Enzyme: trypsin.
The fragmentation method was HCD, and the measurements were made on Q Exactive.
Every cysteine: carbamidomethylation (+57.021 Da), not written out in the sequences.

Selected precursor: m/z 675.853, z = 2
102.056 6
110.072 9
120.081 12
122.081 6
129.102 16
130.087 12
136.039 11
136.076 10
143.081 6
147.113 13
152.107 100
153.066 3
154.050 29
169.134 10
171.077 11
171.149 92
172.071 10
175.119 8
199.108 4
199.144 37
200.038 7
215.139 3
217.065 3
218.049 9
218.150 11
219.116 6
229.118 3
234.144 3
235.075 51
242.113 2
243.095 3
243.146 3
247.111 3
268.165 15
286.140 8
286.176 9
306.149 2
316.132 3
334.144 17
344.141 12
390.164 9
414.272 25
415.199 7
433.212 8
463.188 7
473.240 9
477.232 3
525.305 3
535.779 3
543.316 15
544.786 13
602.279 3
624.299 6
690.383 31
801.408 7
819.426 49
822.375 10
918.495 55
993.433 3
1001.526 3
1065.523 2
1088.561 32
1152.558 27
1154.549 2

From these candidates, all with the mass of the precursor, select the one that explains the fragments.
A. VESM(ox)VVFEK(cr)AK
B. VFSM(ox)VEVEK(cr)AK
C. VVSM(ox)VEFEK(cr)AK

VVSM(ox)VEFEK(cr)AK, option C. Matching b and y ions: 7 for A, 4 for B and 12 for C.

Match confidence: confident, 99%
Peak identities: immonium E at 102.056 | immonium F at 120.081 | y(1)-H2O+ at 129.102 | y(1)-NH3+ at 130.087 | y(1)+ at 147.113 | a(2)+ at 171.149 | b(2)+ at 199.144 | int SM(ox)-H2O at 217.065 | y(2)+ at 218.150 | int M(ox)V-CO at 219.116 | int VE at 229.118 | int SM(ox) at 235.075 | int M(ox)V at 247.111 | b(3)-H2O+ at 268.165 | b(3)+ at 286.176 | int VSM(ox)-H2O at 316.132 | int VSM(ox) at 334.144 | y(3)+ at 414.272 | b(4)-H2O+ at 415.199 | b(4)+ at 433.212 | int SM(ox)VE at 463.188 | int FEK(cr) at 473.240 | y(4)-H2O+ at 525.305 | y(4)+ at 543.316 | int EFEK(cr) at 602.279 | y(5)+ at 690.383 | y(6)-H2O+ at 801.408 | y(6)+ at 819.426 | y(7)+ at 918.495 | y(8)-CH4SO+ at 1001.526 | y(8)+ at 1065.523 | y(9)-CH4SO+ at 1088.561 | y(9)+ at 1152.558